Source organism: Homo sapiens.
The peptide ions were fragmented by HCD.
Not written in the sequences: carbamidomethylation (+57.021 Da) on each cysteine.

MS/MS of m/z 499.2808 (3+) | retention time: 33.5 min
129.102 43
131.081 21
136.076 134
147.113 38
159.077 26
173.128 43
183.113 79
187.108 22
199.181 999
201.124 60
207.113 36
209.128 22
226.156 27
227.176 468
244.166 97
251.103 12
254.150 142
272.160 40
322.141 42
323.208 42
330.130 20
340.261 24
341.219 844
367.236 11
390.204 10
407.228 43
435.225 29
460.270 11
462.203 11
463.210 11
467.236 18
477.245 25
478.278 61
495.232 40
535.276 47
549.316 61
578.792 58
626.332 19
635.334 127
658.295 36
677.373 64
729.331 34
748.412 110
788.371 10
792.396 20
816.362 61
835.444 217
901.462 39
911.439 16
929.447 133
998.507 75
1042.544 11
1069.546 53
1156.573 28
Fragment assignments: y1-H2O+ = 129.10; int SA-CO = 131.08; immonium Y = 136.08; y1+ = 147.11; int SA = 159.08; int LS-CO = 173.13; int LS-H2O = 183.11; a2+ = 199.18; int LS = 201.12; y2-H2O+ = 226.16; b2+ = 227.18; y2+ = 244.17; int YS = 251.10; int LSA-H2O = 254.15; int LSA = 272.16; int SAY = 322.14; y3-H2O+ = 323.21; b3+ = 340.26; y3+ = 341.22; int LSAY = 435.23; y4-H2O+ = 460.27; y4+ = 478.28; y10++ = 535.28; y5+ = 549.32; y11++ = 578.79; y12-H2O++ = 626.33; y12++ = 635.33; y6+ = 677.37; y8+ = 835.44; y9+ = 998.51; y10+ = 1069.55; y11+ = 1156.57
Best match: LLLSAYSAQAHPPK (99%)
Precursor mass error: +0.7 ppm
Intensity explained: 84%
Cleavages seen: 11 of 13